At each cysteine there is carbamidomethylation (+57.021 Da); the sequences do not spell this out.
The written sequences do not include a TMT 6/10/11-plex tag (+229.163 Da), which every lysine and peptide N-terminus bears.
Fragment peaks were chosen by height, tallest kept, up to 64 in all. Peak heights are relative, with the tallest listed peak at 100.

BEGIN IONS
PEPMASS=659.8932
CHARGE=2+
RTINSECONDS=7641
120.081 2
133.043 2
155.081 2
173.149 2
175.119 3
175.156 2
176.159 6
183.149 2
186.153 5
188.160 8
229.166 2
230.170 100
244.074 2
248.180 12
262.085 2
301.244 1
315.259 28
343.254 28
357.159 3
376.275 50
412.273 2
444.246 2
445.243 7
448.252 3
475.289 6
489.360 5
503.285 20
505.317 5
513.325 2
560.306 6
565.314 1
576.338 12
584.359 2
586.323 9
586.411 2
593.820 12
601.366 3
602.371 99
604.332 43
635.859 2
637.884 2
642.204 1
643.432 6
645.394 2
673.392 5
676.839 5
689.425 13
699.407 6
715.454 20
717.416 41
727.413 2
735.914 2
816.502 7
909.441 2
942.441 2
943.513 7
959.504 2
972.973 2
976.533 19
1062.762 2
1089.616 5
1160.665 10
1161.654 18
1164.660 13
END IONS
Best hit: ICTLPEK (0.99)
Calculated mass: 1317.7732 Da
Share of listed intensity explained: 75%
Taxon: Homo sapiens
Order not fixed by the main ion series: none
Peak labels:
| m/z | ion |
|---|---|
| 133.04 | immonium C(cam) |
| 230.17 | whole tag |
| 244.07 | internal CT-H2O |
| 262.09 | internal CT |
| 315.26 | a1 |
| 343.25 | b1 |
| 376.28 | y1 |
| 475.29 | a2 |
| 503.29 | b2 |
| 505.32 | y2 |
| 576.34 | a3 |
| 584.36 | y3-H2O |
| 586.32 | b3-H2O |
| 602.37 | y3 |
| 604.33 | b3 |
| 689.43 | a4 |
| 699.41 | b4-H2O |
| 715.45 | y4 |
| 717.42 | b4 |
| 816.50 | y5 |
| 943.51 | b6 |
| 959.50 | y6-NH3 |
| 976.53 | y6 |

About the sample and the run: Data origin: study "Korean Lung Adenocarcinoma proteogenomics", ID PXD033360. Sample origin: Homo sapiens. Recorded for this sample: material: lung tissue; clinical group: never-smoker lung adenocarcinoma without EGFR or ALK alteration; extract: tryptic peptides, high-pH reversed-phase fraction, global proteome; fraction: 8. Proteins were cut into peptides with trypsin. Instrument used: Q Exactive. Fragmentation used: HCD.